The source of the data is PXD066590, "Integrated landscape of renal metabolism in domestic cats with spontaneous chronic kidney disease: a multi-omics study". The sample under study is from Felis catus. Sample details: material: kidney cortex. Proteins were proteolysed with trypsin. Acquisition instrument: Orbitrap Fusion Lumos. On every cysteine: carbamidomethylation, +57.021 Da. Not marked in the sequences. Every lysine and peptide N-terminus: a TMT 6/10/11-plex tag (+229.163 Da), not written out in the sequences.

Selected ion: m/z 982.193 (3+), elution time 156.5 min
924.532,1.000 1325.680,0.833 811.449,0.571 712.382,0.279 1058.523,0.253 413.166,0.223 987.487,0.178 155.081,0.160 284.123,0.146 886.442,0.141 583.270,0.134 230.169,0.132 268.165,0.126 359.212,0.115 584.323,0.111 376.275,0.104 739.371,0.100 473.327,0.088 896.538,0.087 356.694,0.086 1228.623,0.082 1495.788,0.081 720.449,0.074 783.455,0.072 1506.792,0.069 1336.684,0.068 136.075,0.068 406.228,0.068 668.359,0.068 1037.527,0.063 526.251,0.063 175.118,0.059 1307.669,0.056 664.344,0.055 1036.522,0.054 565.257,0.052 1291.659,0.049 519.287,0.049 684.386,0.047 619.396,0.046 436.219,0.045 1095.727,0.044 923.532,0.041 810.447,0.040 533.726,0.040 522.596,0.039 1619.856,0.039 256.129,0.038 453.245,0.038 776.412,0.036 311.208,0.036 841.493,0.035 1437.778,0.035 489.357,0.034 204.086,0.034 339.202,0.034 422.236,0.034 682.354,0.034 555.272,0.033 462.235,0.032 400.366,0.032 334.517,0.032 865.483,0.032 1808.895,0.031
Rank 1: EPQQVIPGEELGLPGLATFGYSLSGR (confidence 0.99)
Monoisotopic mass: 2943.5545 Da | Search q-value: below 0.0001 | Source protein: Integrin subunit alpha 3 (ITGA3, A0ABI7Z194) | Location: 447-472 | Species: Felis catus | Measured neutral mass: 2943.557 Da
Explained peaks:
| m/z | ion |
|---|---|
| 924.532 | b6 |
| 1325.680 | y13 |
| 811.449 | b5 |
| 712.382 | b4 |
| 1058.523 | y10 |
| 413.166 | int(PGEE) |
| 987.487 | y9 |
| 155.081 | int(PG) |
| 284.123 | int(PGE) |
| 886.442 | y8 |
| 583.270 | int(PGEELG) |
| 230.169 | cleaved tag |
| 268.165 | int(IPG) |
| 359.212 | b1 |
| 584.323 | b3 |
| 739.371 | y7 |
| 896.538 | a6 |
| 1228.623 | y12 |
| 1495.788 | y15 |
| 783.455 | a5 |
| 1506.792 | b12 |
| 1336.684 | b10 |
| 136.075 | immonium Y |
| 526.251 | int(PGEEL) |
| 175.118 | y1 |
| 1307.669 | y13-H2O |
| 664.344 | y6-H2O |
| 519.287 | y5 |
| 684.386 | a4 |
| 453.245 | int(PQQV) |
| 339.202 | int(PGLA) |
| 682.354 | y6 |